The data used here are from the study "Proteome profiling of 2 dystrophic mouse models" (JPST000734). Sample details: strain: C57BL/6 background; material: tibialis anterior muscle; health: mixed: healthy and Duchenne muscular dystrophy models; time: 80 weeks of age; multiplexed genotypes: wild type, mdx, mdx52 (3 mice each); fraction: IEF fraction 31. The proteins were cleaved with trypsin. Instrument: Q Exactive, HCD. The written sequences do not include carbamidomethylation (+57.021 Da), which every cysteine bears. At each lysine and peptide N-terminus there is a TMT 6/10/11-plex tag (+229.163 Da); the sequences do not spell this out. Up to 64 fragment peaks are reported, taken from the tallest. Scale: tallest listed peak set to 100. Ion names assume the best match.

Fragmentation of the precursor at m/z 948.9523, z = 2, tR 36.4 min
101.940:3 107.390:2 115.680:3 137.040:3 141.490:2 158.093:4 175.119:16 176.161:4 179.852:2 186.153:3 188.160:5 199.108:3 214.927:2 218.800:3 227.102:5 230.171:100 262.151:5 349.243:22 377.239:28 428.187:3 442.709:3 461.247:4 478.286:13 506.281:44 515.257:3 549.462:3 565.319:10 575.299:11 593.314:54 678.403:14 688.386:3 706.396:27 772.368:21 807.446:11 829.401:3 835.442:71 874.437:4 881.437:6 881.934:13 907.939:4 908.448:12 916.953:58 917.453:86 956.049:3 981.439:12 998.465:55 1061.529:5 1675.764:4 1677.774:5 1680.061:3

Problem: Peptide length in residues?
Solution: Its length is 14 residues.

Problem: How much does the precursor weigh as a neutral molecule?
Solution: 1895.890 Da, found by subtracting 1.00728 from the m/z and multiplying the difference by 2.

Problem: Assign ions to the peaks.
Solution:
175.12,y1 +R
262.15,y2 +S
461.25,y4 +QA
377.24,b1 +F
506.28,b2 +E
593.31,b3 +S
706.40,b4 +L
835.44,b5 +E
1061.53,b7 +PE
158.09,y1-NH3
772.37,y7-CH4SO
998.47,y9-CH4SO
688.39,b4-H2O
349.24,a1
478.29,a2
565.32,a3
678.40,a4
807.45,a5
916.95,p-CH4SO++
199.11,int EP-CO
227.10,int EP
428.19,int NNQA
230.17,intact tag
917.45,p-CH4SO++ M+1

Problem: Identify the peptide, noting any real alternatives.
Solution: {"FESLEPEM(+15.99)NNQASR": 0.99}

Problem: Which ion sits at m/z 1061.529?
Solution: m/z 1061.529 corresponds to b7, i.e. the first 7 residues (FESLEPE), charge 1+.

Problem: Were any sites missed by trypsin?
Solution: No missed cleavages.

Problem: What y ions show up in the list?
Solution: y1, y2 and y4.